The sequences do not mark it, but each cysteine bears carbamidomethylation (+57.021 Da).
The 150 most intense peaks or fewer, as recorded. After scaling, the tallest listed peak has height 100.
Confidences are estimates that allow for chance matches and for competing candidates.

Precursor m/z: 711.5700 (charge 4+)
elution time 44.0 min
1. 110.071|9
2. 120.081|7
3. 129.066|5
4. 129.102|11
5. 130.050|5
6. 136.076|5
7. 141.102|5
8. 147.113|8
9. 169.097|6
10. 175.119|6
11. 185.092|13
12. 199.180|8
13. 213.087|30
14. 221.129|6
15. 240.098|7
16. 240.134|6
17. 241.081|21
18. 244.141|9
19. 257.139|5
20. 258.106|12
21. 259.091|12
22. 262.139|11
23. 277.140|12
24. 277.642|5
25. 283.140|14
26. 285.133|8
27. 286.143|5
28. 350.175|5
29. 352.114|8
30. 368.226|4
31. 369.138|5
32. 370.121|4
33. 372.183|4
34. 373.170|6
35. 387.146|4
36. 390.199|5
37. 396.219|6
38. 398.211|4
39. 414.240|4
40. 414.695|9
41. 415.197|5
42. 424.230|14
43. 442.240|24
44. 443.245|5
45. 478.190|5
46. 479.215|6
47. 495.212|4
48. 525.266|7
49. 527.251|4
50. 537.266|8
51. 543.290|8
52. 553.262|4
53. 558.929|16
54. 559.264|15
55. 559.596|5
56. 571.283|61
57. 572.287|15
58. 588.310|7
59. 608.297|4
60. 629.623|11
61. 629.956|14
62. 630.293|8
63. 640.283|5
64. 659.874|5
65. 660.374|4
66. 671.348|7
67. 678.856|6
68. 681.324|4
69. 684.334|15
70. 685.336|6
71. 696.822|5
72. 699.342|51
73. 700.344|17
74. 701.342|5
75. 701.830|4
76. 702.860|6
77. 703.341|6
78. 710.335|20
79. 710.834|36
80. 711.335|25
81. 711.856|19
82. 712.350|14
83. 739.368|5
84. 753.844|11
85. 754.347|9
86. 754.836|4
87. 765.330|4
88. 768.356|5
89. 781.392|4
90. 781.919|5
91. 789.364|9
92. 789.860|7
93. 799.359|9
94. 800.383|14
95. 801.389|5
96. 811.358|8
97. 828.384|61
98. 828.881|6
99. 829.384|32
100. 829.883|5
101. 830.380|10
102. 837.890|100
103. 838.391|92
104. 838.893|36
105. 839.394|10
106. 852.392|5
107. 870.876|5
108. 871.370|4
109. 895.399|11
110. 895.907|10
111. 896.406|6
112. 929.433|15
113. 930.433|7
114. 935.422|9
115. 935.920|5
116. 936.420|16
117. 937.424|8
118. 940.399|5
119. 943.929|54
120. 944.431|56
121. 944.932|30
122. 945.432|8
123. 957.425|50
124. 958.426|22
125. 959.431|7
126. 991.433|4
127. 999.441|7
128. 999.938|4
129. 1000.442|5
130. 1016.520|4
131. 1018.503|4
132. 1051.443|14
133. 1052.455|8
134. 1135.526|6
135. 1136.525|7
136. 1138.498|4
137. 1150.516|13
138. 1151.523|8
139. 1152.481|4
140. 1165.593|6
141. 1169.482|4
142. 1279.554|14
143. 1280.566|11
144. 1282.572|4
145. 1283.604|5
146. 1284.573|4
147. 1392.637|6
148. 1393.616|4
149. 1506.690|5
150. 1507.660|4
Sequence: RSPTEQEEPDPANLEVDHDFFQDK 0.90
Elemental formula: C122H179N33O46 | Error: -6.1 ppm | Bonds covered: 21 of 23 | From protein: FAD-dependent oxidoreductase domain-containing protein 1 (FOXRED1, Q96CU9) | Position in protein: 363-386 | Organism: Homo sapiens | Order taken from the database: R1-S2, P3-T4
Peak identities:
147.113 y1
262.139 y2
390.199 y3
537.266 y4
684.334 y5
799.359 y6
936.420 y7
1051.443 y8
1150.516 y9
1279.554 y10
640.283 y10++
1392.637 y11
696.822 y11++
1506.690 y12
753.844 y12++
789.364 y13++
837.890 y14++
558.929 y14+++
895.399 y15++
943.929 y16++
629.623 y16+++
244.141 b2
442.240 b4
571.283 b5
286.143 b5++
699.342 b6
350.175 b6++
828.384 b7
414.695 b7++
957.425 b8
479.215 b8++
129.102 y1-H2O
372.183 y3-H2O
373.170 y3-NH3
935.422 y16-NH3++
999.441 y17-H2O++
424.230 b4-H2O
277.140 b5-H2O++
681.324 b6-H2O
811.358 b7-NH3
940.399 b8-NH3
1152.481 b10-NH3
1282.572 b22-H2O++
543.290 a5
671.348 a6
800.383 a7
929.433 a8
141.102 int(PA-CO)
169.097 int(PA)
185.092 int(SP)
213.087 int(PD)
240.098 int(EQ-H2O)
241.081 int(EE-H2O)
258.106 int(EQ)
259.091 int(EE)
283.140 int(PAN)
525.266 int(PANLE)
110.071 Imm-H
120.081 Imm-F
277.642 b5-H2O++ isotope
415.197 b7++ isotope
443.245 b4 isotope
559.264 y14+++ isotope
559.596 y14+++ 2nd isotope
572.287 b5 isotope
629.956 y16+++ isotope
630.293 y16+++ 2nd isotope
685.336 y5 isotope
700.344 b6 isotope
701.342 b6 2nd isotope
754.347 y12++ isotope
789.860 y13++ isotope
801.389 a7 isotope
829.384 b7 isotope
830.380 b7 2nd isotope
838.391 y14++ isotope
838.893 y14++ 2nd isotope
839.394 y14++ 3rd isotope
895.907 y15++ isotope
896.406 y15++ 2nd isotope
930.433 a8 isotope
935.920 y16-NH3++ isotope
937.424 y7 isotope
944.431 y16++ isotope
944.932 y16++ 2nd isotope
945.432 y16++ 3rd isotope
958.426 b8 isotope
959.431 b8 2nd isotope
999.938 y17-H2O++ isotope
1000.442 y17-H2O++ 2nd isotope
1052.455 y8 isotope
1151.523 y9 isotope
1280.566 y10 isotope

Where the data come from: Organism: Homo sapiens. The data were collected using HCD fragmentation.